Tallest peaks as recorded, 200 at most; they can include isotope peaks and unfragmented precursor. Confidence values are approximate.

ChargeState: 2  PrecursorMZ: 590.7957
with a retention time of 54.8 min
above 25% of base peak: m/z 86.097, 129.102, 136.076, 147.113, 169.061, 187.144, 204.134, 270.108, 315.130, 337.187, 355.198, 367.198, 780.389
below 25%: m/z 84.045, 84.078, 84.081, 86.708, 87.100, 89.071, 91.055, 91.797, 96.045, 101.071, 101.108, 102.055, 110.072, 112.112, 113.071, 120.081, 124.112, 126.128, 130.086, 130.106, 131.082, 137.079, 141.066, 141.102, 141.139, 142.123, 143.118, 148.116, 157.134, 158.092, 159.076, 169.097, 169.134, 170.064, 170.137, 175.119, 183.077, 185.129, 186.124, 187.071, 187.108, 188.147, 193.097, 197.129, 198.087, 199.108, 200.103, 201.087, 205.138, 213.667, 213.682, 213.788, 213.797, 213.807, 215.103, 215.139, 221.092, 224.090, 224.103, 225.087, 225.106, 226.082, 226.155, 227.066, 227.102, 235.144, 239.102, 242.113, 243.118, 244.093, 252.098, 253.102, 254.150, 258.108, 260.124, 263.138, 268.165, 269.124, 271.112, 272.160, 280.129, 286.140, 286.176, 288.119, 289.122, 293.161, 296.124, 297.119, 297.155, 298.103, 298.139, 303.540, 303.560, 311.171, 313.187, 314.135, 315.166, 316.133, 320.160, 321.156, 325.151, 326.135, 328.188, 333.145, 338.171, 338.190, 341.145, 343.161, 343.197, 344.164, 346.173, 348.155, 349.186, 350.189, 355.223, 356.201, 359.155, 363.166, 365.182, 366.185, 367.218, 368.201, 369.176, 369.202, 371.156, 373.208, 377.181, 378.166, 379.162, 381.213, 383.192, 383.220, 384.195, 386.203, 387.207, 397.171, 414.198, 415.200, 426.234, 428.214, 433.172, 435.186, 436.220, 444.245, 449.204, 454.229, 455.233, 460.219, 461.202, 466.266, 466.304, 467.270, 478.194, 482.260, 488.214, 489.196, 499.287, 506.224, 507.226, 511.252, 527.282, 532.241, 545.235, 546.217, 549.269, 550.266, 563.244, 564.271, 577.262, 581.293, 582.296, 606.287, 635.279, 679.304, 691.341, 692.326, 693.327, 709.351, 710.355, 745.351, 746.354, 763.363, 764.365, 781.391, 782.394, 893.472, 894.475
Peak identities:
84.045  imm(E-H2O)
84.081  imm(K-NH3)
86.097  imm(L/I)
87.100  imm(L/I) 13C
101.071  imm(Q)
101.108  imm(K)
102.055  a1
129.102  y1-H2O
130.086  y1-NH3
130.106  y1-H2O 13C
136.076  imm(Y)
137.079  imm(Y) 13C
147.113  y1
148.116  y1 13C
157.134  internal-LA-CO
159.076  a2
169.061  b2-H2O
170.064  b2-H2O 13C
185.129  internal-LA
186.124  y2-H2O
187.071  b2
187.108  y2-NH3
187.144  internal-TL-CO
188.147  internal-TL-CO 13C
193.097  internal-YG-CO
197.129  internal-TL-H2O
200.103  internal-AQ
204.134  y2
205.138  y2 13C
215.103  internal-DV
215.139  internal-TL
221.092  internal-YG
235.144  internal-VY-CO
244.093  internal-QD
254.150  internal-GTL-H2O
260.124  a3
263.138  internal-VY
268.165  internal-TLA-H2O
270.108  b3-H2O
271.112  b3-H2O 13C
272.160  internal-GTL
286.176  internal-TLA
288.119  b3
289.122  b3 13C
313.187  internal-LAQ
315.130  internal-AQD
316.133  internal-AQD 13C
320.160  internal-VYG
343.161  internal-QDV
343.197  internal-GTLA
344.164  internal-QDV 13C
346.173  y6-H2O++
349.186  y3-H2O
350.189  y3-H2O 13C
367.198  y3
368.201  y3 13C
369.202  y3 13C2
378.166  internal-DVY
383.192  b4-H2O
384.195  b4-H2O 13C
414.198  internal-AQDV
415.200  internal-AQDV 13C
428.214  internal-LAQD
435.186  internal-DVYG
454.229  b5-H2O
455.233  b5-H2O 13C
466.266  y4
467.270  y4 13C
506.224  internal-QDVY
507.226  internal-QDVY 13C
564.271  y5-NH3
581.293  y5
582.296  y5 13C
691.341  y6-H2O
692.326  y6-NH3
693.327  y6-NH3 13C
709.351  y6
710.355  y6 13C
763.363  y7-NH3
764.365  y7-NH3 13C
780.389  y7
781.391  y7 13C
782.394  y7 13C2
893.472  y8
894.475  y8 13C
Suggested sequence: EGTLAQDVYGK
Posterior probability: 0.99
Next best: none close
Elemental formula: C51H81N13O19 | Monoisotopic mass: 1179.5772 Da | Precursor error: -0.3 ppm | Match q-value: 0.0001 | From protein: CTP synthase (pyrG, P65923) | Protein positions: 443-453 | Taxon: Staphylococcus aureus | Measured neutral mass: 1179.577 Da

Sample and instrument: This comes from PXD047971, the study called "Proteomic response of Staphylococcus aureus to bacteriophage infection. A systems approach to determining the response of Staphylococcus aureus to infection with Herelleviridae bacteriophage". Taxonomy: Staphylococcus aureus. The sample: strain: SA191REV (sequence type 239); material: cells; medium: LB. Peptides were generated by digestion with trypsin. Mass spectrometer used: Q Exactive HF.